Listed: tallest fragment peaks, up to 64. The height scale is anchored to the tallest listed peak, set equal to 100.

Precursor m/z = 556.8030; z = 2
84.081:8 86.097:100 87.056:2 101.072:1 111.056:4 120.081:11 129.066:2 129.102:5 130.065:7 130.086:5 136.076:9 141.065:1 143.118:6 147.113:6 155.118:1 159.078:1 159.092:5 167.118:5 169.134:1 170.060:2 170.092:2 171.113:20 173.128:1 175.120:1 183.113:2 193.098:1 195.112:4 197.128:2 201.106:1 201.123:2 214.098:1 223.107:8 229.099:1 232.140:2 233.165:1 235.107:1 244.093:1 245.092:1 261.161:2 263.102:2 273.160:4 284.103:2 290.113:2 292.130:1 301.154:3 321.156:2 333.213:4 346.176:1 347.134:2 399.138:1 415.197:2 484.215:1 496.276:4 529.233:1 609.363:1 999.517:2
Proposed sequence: IGADFLYSVK
Estimated confidence: 99%
Elemental formula: C53H81N11O15 | Calculated monoisotopic mass: 1111.5914 Da | Precursor mass error: +0.1 ppm | Share of listed intensity explained: 70% | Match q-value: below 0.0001 | From protein: Elongation factor G (fusA, A0A0B6ALB8) | Protein positions: 140-149
Assigned peaks: y1 = 147.11, y3 = 333.21, y4 = 496.28, y5 = 609.36, y9 = 999.52, b2 = 171.11, y1-H2O = 129.10, y1-NH3 = 130.09, a2 = 143.12, internal GA-CO = 101.07, internal GA = 129.07, internal FL-CO = 233.17, internal DF-CO = 235.11, internal GAD = 244.09, internal FL = 261.16, internal DF = 263.10, imm K-NH3 = 84.08, imm L/I = 86.10, imm F = 120.08, imm Y = 136.08

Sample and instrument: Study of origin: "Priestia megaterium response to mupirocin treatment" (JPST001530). Sampled organism(s): Priestia megaterium NBRC 15308 = ATCC 14581. The digesting enzyme was trypsin. Mass spectrometer: Q Exactive.